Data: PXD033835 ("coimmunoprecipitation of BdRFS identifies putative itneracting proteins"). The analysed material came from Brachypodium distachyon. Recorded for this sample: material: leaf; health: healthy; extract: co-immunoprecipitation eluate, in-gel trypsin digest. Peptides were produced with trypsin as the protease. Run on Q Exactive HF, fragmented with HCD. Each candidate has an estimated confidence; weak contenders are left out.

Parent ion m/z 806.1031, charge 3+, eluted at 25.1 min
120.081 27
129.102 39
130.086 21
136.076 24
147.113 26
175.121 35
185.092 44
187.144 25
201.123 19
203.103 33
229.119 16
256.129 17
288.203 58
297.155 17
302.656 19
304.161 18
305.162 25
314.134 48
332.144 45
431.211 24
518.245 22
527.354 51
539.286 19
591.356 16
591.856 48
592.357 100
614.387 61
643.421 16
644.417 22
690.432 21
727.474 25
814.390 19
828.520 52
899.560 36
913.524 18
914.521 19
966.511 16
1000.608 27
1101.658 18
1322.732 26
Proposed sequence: TTEVSPAGAIEASTTTATISPALVK 99%
Mods: none
Elemental formula: C104H178N26O39
Bond coverage: 13 of 24
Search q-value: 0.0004
Order taken from the database: P6-A9, I10-T14, P21-V24
Peak assignments: y1-H2O at 129.102, y1-NH3 at 130.086, y1 at 147.113, b2-H2O at 185.092, int. IS at 201.123, b2 at 203.103, int. EV at 229.119, int. SPA at 256.129, int. PAGA at 297.155, b3-H2O at 314.134, b3 at 332.144, b4 at 431.211, b5 at 518.245, y5 at 527.354, int. PAGAIE at 539.286, y6 at 614.387, y7 at 727.474, b9 at 814.390, y8 at 828.520, y9 at 899.560, y10 at 1000.608, y11 at 1101.658